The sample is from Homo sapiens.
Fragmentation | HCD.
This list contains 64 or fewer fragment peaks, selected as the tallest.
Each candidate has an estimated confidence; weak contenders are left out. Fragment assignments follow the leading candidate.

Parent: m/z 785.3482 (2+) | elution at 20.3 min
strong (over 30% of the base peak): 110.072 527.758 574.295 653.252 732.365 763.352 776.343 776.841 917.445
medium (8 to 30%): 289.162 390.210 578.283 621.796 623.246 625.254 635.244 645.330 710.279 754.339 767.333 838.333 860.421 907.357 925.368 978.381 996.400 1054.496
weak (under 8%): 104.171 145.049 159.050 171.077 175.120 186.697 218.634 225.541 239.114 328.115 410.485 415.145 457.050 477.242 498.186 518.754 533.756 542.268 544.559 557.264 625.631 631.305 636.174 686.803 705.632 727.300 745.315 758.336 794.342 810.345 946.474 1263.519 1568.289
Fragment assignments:
- y1 +R, 175.12
- y3 +GG, 289.16
- y4 +T, 390.21
- y5 +S, 477.24
- y6 +P, 574.30
- y7 +A, 645.33
- y8 +S, 732.37
- y9 +Q, 860.42
- y10 +G, 917.45
- y11 +H, 1054.50
- y11++, 527.76
- y12++ +T, 578.28
- y13++ +S, 621.80
- b3 +(-17.03)-QSE, 328.12
- b4 +S, 415.15
- b6 +TH, 653.25
- b7 +G, 710.28
- b8 +Q, 838.33
- b9 +S, 925.37
- b10 +A, 996.40
- y6-NH3, 557.26
- y11-H2O++, 518.75
- b5-H2O, 498.19
- b6-H2O, 635.24
- b9-H2O, 907.36
- b10-H2O, 978.38
- b13-H2O, 1263.52
- a2, 171.08
- a6, 625.25
- p-H2O++, 776.34
- p-NH3++, 776.84
- internal TH, 239.11
- imm H, 110.07
Suggested sequence: (-17.03)-QSESTHGQSAPSTGGR
Chance of being right: 99%
Modified residues: cyclisation to pyroglutamate on the N-terminus | Molecular formula: C61H96N22O27 | Source protein: Filaggrin (FLG, P20930) | Protein positions: 2099-2114 | Residues the ladder does not order: Q1-E3